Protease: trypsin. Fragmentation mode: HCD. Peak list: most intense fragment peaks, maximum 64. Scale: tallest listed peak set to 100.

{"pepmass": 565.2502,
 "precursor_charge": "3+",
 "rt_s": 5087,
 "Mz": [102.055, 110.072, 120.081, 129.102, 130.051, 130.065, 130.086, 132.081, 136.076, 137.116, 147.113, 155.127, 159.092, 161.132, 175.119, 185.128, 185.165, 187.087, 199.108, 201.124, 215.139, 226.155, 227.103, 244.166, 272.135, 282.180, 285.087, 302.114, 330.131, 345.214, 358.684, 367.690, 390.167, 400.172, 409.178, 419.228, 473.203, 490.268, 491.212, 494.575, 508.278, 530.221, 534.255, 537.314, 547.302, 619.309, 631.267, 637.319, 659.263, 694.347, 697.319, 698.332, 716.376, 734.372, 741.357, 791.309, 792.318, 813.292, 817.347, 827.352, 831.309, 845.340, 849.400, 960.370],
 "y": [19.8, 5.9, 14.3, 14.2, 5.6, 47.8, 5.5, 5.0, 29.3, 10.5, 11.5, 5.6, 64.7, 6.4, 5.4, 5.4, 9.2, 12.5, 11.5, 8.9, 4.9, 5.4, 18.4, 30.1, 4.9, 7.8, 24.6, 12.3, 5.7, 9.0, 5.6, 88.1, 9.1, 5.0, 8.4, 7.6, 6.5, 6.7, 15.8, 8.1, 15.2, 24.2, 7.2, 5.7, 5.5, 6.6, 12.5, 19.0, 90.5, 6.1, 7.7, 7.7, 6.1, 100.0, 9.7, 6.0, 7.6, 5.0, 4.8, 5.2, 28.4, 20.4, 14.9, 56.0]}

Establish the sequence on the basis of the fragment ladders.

Precursor m/z 565.2502, charge 3+, neutral mass 1692.729 Da.

Reading from the C-terminal end, the y series starts at water plus a proton (19.018):
y1 147.113: +128.095 = K
y2 244.166: +97.053 = P
y3 345.214: +101.048 = T
y4 508.278: +163.064 = Y
y5 637.319: +129.041 = E
y6 734.372: +97.053 = P
y7 849.400: +115.028 = D
Step from the final y ion to the whole peptide (MH+): 844.34 = an unassigned stretch

Beginning at a proton (1.007), read the b ions from the N-terminus:
b2 272.135: +271.128 = a gap that could be D + R
b4 530.221: +258.086 = a mass that would fit E + E
b5 659.263: +129.042 = E
b6 845.340: +186.077 = W
b7 960.370: +115.030 = D

These steps get as far as [271.128][258.086]EWDPEYTPK, leaving the gaps open.

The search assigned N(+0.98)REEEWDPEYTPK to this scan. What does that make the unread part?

N(+0.98)R weighs 271.128, for the gap of 271.128.
EE weighs 258.085, for the gap of 258.086.
Total: 1692.727 Da calculated, 1692.729 Da from the precursor.

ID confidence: firm
Fragment annotation: 102.055: E immonium | 129.102: y1-H2O | 130.086: y1-NH3 | 136.076: Y immonium | 147.113: y1 | 159.092: W immonium | 199.108: internal-TP | 226.155: y2-H2O | 227.103: internal-PE | 244.166: y2 | 272.135: b2 | 302.114: internal-WD | 330.131: b5^2+ | 345.214: y3 | 358.684: y6-H2O^2+ | 367.690: y6^2+ | 390.167: internal-PEY | 490.268: y4-H2O | 491.212: internal-PEYT | 508.278: y4 | 530.221: b4 | 619.309: y5-H2O | 631.267: a5 | 637.319: y5 | 659.263: b5 | 734.372: y6 | 817.347: a6 | 845.340: b6 | 849.400: y7 | 960.370: b7